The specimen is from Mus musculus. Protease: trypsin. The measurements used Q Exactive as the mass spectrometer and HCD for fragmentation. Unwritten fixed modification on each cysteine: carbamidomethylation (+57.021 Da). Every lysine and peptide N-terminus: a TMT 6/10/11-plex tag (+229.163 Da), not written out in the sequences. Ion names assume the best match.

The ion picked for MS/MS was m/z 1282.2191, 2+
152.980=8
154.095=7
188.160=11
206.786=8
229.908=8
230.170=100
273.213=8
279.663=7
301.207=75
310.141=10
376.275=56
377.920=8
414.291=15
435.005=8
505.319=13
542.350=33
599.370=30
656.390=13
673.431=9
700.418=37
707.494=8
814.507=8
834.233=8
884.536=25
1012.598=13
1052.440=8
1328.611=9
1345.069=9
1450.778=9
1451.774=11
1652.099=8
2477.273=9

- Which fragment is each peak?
  376.275 y1 +K, 505.319 y2 +E, 1450.778 y10, 301.207 b1 +A, 414.291 b2 +L, 542.350 b3 +Q, 599.370 b4 +G, 700.418 b5 +T, 884.536 b7 +IA, 1012.598 b8 +Q, 273.213 a1, 230.170 cleaved tag, 1451.774 y10 13C

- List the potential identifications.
  #1 ALQGTIAQTPETVMQFLEK: 99%

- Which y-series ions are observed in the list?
  y1, y2 and y10.

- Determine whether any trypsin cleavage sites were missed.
  Missed sites: 0.

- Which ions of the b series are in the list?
  b1, b2, b3, b4, b5, b7 and b8.

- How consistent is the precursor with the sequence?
  Taking 1282.2139 as the calculated m/z, the error equals +4.0 ppm.